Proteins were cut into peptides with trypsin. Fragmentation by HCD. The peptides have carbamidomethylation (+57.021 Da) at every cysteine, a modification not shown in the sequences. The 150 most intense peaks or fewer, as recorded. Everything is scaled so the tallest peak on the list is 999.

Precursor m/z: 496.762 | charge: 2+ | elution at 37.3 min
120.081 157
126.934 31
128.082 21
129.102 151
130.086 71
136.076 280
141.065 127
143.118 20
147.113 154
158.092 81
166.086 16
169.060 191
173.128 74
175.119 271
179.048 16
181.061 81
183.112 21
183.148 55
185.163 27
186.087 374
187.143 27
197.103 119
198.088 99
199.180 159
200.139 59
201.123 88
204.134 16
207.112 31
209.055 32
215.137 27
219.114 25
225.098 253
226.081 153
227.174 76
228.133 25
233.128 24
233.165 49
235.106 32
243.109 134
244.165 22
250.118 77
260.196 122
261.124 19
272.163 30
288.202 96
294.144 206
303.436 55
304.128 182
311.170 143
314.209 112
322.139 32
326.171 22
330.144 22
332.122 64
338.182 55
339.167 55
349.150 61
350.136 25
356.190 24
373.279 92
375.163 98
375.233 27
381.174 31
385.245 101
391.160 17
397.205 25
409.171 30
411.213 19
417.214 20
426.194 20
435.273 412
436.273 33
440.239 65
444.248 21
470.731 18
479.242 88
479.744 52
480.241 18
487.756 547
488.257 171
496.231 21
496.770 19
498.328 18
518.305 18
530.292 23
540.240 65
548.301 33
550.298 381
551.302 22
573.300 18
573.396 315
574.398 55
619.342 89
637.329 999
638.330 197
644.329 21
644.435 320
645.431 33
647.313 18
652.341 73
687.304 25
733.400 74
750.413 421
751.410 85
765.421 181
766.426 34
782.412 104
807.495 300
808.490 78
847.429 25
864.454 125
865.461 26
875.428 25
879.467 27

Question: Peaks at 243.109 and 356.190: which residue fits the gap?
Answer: They sit 113.081 apart, and that matches leucine or isoleucine (L/I) (residue mass 113.084).

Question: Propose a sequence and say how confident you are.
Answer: QNISDFLR
Match confidence: almost certain

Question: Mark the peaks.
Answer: 175.119 [y1]; 288.202 [y2]; 435.273 [y3]; 550.298 [y4]; 637.329 [y5]; 750.413 [y6]; 864.454 [y7]; 243.109 [b2]; 356.190 [b3]; 158.092 [y1-NH3]; 847.429 [y7-NH3]; 225.098 [b2-H2O]; 226.081 [b2-NH3]; 338.182 [b3-H2O]; 339.167 [b3-NH3]; 426.194 [b4-NH3]; 540.240 [b5-H2O]; 687.304 [b6-H2O]; 487.756 [p-H2O²⁺]; 173.128 [internal IS-CO]; 183.112 [internal IS-H2O]; 200.139 [internal NI-CO]; 201.123 [internal IS]; 228.133 [internal NI]; 332.122 [internal SDF-H2O]; 350.136 [internal SDF]; 120.081 [F immonium]; 436.273 [y3+i]; 488.257 [p-H2O²⁺+i]; 551.302 [y4+i]; 638.330 [y5+i]; 751.410 [y6+i]; 865.461 [y7+i]
Further peaks fit a co-eluting peptide: ANYASILIK (2+), giving 147.113 [y1]; 186.087 [b2]; 260.196 [y2]; 349.150 [b3]; 373.279 [y3]; 573.396 [y5]; 644.435 [y6]; 807.495 [y7]